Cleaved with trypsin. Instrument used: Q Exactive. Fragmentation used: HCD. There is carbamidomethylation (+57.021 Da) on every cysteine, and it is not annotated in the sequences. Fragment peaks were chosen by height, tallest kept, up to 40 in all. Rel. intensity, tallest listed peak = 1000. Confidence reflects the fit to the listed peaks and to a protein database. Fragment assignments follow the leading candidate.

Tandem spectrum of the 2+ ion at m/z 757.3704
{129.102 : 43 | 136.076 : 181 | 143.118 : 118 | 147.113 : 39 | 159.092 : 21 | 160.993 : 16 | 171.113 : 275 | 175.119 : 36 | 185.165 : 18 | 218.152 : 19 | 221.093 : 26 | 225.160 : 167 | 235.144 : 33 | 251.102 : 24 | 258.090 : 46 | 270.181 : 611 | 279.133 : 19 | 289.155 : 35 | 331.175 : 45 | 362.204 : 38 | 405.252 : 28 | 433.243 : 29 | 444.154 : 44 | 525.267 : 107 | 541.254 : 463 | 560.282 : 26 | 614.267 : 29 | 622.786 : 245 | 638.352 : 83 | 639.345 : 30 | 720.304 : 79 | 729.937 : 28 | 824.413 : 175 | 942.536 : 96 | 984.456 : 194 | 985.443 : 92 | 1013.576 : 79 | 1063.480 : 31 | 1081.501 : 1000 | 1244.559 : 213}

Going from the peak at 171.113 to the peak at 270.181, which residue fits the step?
Observed 99.068, residue mass 99.068, matched to valine (V).

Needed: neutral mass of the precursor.
The m/z less the proton mass (1.00728), all multiplied by 2, is 1512.726 Da.

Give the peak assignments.
1081.501	y10
270.181	b3
541.254	y10^2
171.113	b2
622.786	y11^2
1244.559	y11
984.456	y9
136.076	immonium Y
824.413	y8
143.118	a2
525.267	y5
638.352	y6
720.304	int(PCGEIY)
258.090	int(PC)
444.154	int(PCGE)
129.102	y1-H2O
147.113	y1
362.204	y4
1063.480	y10-H2O
433.243	b4
614.267	y11-NH3^2
405.252	a4
221.093	int(YG)

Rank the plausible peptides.
#1 GLVYPCGEIYGGTK [99%]